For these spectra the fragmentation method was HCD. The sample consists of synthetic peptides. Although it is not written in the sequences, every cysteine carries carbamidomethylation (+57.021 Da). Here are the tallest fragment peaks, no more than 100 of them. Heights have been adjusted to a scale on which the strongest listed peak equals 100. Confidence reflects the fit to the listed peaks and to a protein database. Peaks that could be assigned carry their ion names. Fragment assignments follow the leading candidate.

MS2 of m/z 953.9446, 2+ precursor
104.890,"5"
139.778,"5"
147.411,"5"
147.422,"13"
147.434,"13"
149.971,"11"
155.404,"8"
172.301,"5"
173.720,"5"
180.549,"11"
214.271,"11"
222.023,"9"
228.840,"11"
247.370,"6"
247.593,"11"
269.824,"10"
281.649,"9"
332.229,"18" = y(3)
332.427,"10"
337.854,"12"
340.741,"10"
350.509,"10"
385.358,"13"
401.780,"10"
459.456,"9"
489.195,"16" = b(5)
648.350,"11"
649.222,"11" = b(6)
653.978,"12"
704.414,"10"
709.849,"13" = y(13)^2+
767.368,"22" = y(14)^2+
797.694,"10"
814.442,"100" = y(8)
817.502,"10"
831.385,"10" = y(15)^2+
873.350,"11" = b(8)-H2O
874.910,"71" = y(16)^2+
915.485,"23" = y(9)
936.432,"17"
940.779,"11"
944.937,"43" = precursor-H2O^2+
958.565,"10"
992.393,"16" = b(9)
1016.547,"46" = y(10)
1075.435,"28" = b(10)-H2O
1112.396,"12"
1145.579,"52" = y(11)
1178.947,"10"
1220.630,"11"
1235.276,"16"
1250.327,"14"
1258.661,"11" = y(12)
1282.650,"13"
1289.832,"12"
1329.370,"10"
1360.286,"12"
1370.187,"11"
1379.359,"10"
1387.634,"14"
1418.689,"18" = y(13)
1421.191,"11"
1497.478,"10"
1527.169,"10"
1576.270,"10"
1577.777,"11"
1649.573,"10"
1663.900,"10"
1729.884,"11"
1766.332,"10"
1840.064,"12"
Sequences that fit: {"SASQDCIETTPGAQEGKK": 0.99}
Calculated monoisotopic mass: 1905.8738 Da; Precursor mass error: +0.4 ppm; Explained intensity: 48%